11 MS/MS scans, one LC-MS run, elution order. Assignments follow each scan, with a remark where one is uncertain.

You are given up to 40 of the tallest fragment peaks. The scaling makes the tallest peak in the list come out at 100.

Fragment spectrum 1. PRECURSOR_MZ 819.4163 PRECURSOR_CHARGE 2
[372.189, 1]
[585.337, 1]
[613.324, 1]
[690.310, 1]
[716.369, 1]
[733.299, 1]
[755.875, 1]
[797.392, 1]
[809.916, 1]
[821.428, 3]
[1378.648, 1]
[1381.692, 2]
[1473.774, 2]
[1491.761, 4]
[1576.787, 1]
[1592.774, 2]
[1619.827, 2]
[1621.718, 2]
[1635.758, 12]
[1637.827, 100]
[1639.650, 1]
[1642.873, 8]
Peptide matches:
1) [Carbamidomethyl]-AKDQLTC[Carbamidomethyl]NKFDLK [long shot]
2) AK[Carbamidomethyl]DQLTC[Carbamidomethyl]NKFDLK [long shot]
The fragments leave the site open.
Interpreted peaks for the first candidate: b3 (372.189); a5 (585.337); b5 (613.324); b11 (1378.648); y11 (1381.692); y12-H2O (1491.761); parent (1637.827)

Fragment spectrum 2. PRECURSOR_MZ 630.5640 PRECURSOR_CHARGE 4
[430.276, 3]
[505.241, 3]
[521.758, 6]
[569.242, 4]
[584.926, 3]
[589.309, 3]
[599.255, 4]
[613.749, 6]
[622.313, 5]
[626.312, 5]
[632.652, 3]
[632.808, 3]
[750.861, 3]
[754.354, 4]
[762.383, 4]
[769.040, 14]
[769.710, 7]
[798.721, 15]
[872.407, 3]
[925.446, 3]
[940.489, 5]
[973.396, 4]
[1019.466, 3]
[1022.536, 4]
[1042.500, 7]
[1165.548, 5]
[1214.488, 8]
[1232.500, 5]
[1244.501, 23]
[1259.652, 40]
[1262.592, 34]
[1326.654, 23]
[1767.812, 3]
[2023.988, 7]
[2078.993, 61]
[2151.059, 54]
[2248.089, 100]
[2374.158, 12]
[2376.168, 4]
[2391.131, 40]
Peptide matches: no peptide assigned

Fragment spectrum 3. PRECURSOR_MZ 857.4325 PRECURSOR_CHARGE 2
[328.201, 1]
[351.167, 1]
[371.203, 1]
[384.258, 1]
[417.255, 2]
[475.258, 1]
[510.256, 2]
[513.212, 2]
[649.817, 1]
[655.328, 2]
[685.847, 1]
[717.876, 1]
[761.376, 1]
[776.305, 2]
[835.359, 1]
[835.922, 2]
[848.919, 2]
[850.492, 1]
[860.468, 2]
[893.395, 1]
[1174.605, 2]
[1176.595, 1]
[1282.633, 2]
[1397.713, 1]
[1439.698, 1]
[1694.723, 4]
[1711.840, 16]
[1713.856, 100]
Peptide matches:
1) AATSRYTLNFEAAQK[Carbamyl] [long shot]
2) [Carbamyl]-AATSRYTLNFEAAQK [long shot]
The fragments leave the site open.
Interpreted peaks for the first candidate: y3-H2O (371.203); parent-NH3++ (848.919); parent (1713.856)

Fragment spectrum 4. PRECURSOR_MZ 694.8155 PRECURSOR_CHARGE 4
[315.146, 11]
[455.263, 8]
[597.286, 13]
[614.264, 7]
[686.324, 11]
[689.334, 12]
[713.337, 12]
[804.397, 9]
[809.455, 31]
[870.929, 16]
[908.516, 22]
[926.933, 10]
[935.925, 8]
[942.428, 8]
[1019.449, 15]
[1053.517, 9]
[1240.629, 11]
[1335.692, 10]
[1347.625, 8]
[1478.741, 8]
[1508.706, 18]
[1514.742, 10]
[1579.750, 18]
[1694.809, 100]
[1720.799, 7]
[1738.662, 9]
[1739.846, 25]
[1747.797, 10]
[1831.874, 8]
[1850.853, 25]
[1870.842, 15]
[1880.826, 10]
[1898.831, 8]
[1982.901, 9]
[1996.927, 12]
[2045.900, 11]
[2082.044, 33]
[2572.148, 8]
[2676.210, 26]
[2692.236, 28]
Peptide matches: unidentified

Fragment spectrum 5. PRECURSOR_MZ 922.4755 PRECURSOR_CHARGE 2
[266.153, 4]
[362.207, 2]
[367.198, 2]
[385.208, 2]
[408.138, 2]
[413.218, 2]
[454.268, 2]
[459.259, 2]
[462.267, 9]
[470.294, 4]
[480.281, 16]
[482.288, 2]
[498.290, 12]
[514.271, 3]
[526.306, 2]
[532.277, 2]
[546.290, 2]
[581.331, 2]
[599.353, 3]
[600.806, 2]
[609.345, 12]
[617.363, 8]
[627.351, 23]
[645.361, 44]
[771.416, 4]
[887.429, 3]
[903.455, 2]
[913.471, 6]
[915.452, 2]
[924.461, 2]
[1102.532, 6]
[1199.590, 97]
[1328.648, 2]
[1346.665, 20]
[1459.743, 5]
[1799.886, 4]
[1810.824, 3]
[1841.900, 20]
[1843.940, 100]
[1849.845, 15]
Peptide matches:
1) PSVTLFPPSSEELQANK [very likely]
Theoretical neutral mass: 1842.9363 Da | Mass error: +0.1 ppm | Intensity explained: 78% | Cleavages seen: 4 of 16 | Specificity: one end was not made by the enzyme
Interpreted peaks: b3-H2O (266.153); TLF internal (362.207); b4-H2O (367.198); b4 (385.208); TLFP internal (459.259); a5 (470.294); b5-H2O (480.281); b5 (498.290); a6 (617.363); b6-H2O (627.351); b6 (645.361); parent-H2O++ (913.471); y10 (1102.532); y11 (1199.590); y12-H2O (1328.648); y12 (1346.665); y13 (1459.743); parent (1843.940)

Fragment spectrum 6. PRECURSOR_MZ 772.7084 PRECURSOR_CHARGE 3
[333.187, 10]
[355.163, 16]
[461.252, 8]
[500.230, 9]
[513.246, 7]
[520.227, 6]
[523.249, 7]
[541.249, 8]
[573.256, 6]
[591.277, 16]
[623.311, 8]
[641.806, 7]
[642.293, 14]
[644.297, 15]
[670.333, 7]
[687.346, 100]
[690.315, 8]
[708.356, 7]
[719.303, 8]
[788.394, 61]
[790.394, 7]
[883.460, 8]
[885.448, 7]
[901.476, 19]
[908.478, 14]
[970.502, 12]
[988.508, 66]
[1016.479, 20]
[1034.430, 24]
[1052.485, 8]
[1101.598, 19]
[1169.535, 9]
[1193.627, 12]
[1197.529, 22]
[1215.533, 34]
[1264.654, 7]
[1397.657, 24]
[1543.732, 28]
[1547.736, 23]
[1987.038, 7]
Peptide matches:
1) QSNN[Deamidated]KYAASSYLSLTPEQWK [toss-up]
2) QSN[Deamidated]NKYAASSYLSLTPEQWK [toss-up]
The fragments leave the site open.
Interpreted peaks for the first candidate: y2 (333.187); PEQ internal (355.163); y3 (461.252); b5 (573.256); y5 (687.346); b6-NH3 (719.303); y6 (788.394); y7-H2O (883.460); y7 (901.476); y8-H2O (970.502); y8 (988.508); y9 (1101.598); b11-H2O (1197.529); b11 (1215.533); y10 (1264.654); b13-H2O (1397.657)

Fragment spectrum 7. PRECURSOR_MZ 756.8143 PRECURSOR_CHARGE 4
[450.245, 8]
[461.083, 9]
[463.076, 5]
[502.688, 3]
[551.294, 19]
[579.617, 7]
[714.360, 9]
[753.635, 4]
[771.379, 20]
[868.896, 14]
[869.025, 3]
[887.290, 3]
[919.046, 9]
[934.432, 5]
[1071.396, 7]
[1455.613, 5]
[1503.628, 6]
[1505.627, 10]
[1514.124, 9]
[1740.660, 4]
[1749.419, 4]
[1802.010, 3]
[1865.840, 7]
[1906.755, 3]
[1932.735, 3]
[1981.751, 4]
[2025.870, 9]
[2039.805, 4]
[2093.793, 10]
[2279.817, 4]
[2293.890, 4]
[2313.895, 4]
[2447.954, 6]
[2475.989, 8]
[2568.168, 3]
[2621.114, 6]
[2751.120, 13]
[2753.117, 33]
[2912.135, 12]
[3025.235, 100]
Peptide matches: unassigned

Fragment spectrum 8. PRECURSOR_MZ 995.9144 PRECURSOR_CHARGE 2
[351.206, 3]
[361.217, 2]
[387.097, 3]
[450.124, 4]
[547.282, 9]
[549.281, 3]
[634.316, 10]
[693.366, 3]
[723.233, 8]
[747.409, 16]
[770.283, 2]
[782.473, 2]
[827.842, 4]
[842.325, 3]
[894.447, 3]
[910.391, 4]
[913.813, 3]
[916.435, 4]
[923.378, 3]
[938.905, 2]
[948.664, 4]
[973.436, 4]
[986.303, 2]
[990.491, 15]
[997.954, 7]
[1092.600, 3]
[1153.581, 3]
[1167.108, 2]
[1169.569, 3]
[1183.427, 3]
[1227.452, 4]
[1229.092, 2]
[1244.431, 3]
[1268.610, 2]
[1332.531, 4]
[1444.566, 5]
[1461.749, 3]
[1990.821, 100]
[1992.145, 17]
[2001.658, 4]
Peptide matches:
1) N[Deamidated]GFDQC[Carbamidomethyl]DYGWLSDASVR [toss-up]
2) NGFDQ[Deamidated]C[Carbamidomethyl]DYGWLSDASVR [long shot]
The fragments leave the site open.
Interpreted peaks for the first candidate: y3 (361.217); y5 (547.282); y6 (634.316); b6 (723.233); y7 (747.409); y14-NH3++ (827.842); y8-NH3 (916.435); y9 (990.491); y10 (1153.581); b10 (1244.431); y11 (1268.610); b12 (1444.566); parent (1990.821)

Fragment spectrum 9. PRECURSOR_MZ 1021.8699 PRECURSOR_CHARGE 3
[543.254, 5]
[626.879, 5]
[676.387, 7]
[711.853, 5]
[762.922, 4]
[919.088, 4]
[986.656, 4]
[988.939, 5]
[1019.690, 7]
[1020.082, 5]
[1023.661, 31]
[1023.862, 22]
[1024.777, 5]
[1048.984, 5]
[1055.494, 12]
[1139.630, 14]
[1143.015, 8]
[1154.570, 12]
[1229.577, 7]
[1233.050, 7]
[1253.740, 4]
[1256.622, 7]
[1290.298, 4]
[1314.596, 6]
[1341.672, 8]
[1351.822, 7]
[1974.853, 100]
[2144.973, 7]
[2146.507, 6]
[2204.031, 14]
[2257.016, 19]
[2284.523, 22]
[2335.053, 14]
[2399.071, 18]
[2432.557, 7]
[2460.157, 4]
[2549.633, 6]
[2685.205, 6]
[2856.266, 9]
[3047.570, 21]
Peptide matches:
1) NIILEEGKEILVGDVGQTVDDPYATFVK as its M+1 isotope [toss-up]
Interpreted peaks: b12++ (676.387); y13-H2O++ (711.853); y9 (1055.494); b10 (1139.630); y10 (1154.570)

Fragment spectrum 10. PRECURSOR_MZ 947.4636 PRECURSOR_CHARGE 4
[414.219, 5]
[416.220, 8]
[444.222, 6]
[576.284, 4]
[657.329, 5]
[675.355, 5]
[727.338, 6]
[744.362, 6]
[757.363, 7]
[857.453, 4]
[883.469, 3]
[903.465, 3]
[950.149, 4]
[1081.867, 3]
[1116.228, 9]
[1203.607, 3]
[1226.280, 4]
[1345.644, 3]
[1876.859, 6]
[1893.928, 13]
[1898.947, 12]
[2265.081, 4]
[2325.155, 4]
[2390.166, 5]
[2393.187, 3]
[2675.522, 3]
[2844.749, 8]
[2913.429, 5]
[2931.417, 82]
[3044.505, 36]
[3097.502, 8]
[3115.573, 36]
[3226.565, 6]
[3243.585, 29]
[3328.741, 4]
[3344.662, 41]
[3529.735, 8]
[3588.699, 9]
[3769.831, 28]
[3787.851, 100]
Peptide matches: no reliable match

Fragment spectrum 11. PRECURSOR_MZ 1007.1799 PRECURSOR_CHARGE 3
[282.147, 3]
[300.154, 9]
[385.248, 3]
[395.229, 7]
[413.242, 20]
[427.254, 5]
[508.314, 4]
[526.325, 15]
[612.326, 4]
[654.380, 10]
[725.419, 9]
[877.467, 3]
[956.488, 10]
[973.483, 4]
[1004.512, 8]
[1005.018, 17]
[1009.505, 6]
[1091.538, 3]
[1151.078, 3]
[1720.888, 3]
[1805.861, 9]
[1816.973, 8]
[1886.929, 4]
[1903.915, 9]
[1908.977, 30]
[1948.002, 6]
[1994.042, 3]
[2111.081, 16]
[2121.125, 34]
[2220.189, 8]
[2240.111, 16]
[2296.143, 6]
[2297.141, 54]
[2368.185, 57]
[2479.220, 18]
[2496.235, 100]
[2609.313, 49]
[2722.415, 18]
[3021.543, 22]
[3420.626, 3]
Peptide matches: unassigned

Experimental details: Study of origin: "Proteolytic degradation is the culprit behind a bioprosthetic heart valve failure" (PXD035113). Species: Homo sapiens. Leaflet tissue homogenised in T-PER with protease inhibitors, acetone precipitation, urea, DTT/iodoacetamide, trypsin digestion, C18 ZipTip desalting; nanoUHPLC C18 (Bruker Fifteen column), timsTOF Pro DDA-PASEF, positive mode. Digested with trypsin.